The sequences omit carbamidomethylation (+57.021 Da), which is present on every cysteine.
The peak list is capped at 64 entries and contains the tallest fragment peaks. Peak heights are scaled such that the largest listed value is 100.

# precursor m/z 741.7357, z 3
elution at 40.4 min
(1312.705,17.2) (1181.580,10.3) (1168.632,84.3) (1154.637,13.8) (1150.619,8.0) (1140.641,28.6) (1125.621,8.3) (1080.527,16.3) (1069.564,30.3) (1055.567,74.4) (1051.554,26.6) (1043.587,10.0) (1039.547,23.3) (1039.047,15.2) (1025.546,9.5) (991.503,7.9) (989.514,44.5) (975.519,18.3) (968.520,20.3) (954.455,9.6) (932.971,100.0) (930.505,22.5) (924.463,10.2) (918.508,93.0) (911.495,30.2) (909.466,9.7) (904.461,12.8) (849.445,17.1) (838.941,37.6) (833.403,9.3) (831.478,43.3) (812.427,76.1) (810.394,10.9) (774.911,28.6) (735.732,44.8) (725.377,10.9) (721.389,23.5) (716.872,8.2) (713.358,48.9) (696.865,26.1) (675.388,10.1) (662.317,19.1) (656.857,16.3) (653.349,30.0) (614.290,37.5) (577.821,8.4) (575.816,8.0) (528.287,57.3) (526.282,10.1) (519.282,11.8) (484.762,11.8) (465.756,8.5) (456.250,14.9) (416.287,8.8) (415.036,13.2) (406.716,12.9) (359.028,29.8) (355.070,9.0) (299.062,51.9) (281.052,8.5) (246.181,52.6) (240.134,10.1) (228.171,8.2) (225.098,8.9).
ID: RDQVDVVVGTVHSGVQMGIVK
Est. probability: 0.99
Precursor mass error: +0.5 ppm | Explained intensity: 79% | Backbone bonds with an ion: 16 of 20 | Protein's organism: Cupriavidus necator
Matched peaks:
int(HS)	225.098
y2-18	228.171
y2	246.181
b7^2	406.716
y4	416.287
b8^2	456.250
b9^2	484.762
y10-18^2	519.282
b10-18^2	526.282
y10^2	528.287
b11-18^2	575.816
y11^2	577.821
b5	614.290
b12^2	653.349
y13^2	656.857
y6	675.388
b13^2	696.865
b6	713.358
b14^2	725.377
precursor-18^3	735.732
b15^2	774.911
b7	812.427
y8	831.478
b16^2	838.941
b17^2	904.461
b8	911.495
y9	918.508
b18-17^2	924.463
b18^2	932.971
b9	968.520
b19^2	989.514
b20^2	1039.047
b20^2 isotope	1039.547
b10-18	1051.554
y10	1055.567
b10	1069.564
a11	1140.641
b11-18	1150.619
y11	1154.637
b11	1168.632
y13	1312.705

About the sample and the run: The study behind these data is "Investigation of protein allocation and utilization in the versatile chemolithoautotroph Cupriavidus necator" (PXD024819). Biological source: Cupriavidus necator H16. Recorded for this sample: strain: H16 (DSM 428); genome: GCA_000009285.2; material: whole cells; setting: chemostat steady state; medium: minimal medium, ammonium limitation (fructose carbon source); dilution rate: 0.25 per hour. Digested with trypsin. Note that the data were acquired on Q Exactive HF with HCD fragmentation.